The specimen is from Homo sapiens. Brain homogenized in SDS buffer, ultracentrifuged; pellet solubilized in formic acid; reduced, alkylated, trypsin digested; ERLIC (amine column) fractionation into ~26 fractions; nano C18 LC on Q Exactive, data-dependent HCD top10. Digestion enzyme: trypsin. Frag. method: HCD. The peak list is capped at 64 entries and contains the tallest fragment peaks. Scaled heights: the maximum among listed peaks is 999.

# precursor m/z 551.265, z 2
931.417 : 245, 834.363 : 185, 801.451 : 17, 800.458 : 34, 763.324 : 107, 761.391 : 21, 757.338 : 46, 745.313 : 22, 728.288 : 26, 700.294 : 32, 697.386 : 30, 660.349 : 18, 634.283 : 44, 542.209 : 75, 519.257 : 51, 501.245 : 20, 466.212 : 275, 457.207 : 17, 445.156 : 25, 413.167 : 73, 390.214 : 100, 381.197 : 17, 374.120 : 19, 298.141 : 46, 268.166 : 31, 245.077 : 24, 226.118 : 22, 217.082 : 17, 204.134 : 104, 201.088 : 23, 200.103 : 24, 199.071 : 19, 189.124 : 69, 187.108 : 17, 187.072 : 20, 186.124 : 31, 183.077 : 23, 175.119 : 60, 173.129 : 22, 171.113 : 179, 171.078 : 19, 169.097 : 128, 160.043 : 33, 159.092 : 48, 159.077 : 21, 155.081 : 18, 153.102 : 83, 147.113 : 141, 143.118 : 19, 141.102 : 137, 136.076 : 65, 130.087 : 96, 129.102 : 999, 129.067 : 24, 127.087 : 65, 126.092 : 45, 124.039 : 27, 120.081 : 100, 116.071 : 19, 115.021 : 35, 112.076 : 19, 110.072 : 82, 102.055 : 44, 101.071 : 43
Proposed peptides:
- (ac)-KPAEDEWGK (prob. 99%)
Calculated monoisotopic mass: 1100.5138 Da | Cleavages seen: 8 of 8 | Source protein: Ferritin light chain (FTL, P02792) | Organism: Homo sapiens | Measured neutral mass: 1100.515 Da | Residues the ladder does not order: none
Annotation: 147.113 is y1+, 204.134 is y2+, 390.214 is y3+, 519.257 is y4+, 634.283 is y5+, 763.324 is y6+, 834.363 is y7+, 931.417 is y8+, 466.212 is y8++, 171.113 is b1+, 268.166 is b2+, 129.102 is y1-H2O+, 130.087 is y1-NH3+, 186.124 is y2-H2O+, 187.108 is y2-NH3+, 501.245 is y4-H2O+, 745.313 is y6-H2O+, 457.207 is y8-H2O++, 143.118 is a1+, 298.141 is int PAE, 374.120 is int EDE, 413.167 is int PAED, 445.156 is int AEDE, 542.209 is int PAEDE, 728.288 is int PAEDEW, 102.055 is immonium E, 159.092 is immonium W